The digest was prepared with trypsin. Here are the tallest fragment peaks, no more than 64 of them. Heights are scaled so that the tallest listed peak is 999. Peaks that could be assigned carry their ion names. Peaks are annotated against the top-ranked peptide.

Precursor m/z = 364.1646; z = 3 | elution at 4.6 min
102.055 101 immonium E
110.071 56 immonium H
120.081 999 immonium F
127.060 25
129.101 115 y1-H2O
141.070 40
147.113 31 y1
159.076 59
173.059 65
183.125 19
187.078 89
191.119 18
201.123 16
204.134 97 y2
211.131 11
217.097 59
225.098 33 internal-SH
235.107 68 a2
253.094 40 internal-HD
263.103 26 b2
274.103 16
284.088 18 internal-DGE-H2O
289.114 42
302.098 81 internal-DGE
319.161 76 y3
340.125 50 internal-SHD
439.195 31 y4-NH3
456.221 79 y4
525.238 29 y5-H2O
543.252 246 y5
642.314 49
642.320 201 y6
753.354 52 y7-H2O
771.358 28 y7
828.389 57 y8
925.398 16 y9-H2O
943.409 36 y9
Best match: FDGEVSHDGK
Conf.: 0.99
Next best: nothing close
Modified residues: none
Elemental formula: C46H67N13O18
Calculated mass: 1089.4727 Da
Measured neutral mass: 1089.472 Da